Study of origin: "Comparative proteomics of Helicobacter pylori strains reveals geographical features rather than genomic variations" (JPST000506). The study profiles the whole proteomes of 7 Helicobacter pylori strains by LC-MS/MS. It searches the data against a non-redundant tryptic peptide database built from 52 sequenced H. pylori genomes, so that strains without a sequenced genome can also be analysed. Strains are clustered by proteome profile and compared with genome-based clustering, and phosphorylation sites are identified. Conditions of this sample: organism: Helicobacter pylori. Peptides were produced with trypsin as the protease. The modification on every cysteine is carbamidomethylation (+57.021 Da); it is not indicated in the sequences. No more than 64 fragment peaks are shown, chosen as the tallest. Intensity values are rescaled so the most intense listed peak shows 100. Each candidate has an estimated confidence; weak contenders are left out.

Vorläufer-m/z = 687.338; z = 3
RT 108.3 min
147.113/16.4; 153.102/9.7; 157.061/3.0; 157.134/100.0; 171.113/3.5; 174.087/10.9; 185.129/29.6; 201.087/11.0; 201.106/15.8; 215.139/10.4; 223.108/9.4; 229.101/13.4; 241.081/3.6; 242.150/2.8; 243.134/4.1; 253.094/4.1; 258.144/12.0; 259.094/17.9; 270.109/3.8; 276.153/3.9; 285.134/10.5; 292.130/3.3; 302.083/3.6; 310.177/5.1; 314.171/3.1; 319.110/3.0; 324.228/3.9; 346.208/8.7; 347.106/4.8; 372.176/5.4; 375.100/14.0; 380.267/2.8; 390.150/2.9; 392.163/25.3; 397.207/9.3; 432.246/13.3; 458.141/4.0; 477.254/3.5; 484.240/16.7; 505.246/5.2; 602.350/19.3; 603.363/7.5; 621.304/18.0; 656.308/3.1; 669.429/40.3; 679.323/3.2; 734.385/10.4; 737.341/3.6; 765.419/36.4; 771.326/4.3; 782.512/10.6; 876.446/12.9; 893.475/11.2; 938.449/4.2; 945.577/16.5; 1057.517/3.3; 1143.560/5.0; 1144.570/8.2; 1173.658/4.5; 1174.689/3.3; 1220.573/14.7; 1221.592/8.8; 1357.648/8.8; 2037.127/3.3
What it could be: {"AIEEIFHDEELLHSSYK": "firm, 99%"}
Modifications: none
Calculated mass: 2058.9898 Da
Matched intensity: 35%
Bond coverage: 10 of 16
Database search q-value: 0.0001
From protein: Phosphoglucosamine mutase (glmM, P25177)
Residues: 125-141
Species: Helicobacter pylori
Residues whose order the peaks leave open: A1-I2, E4-F6, D8-L11
Peak annotations: 157.134 = a2 | 185.129 = b2 | 621.304 = y5 | 484.240 = y4 | 147.113 = y1 | 1220.573 = y10 | 734.385 = y6 | 397.207 = y3 | 1357.648 = y11 | 372.176 = internal IEE | 310.177 = y2 | 938.449 = y15^2 | 679.323 = y11^2 | 314.171 = b3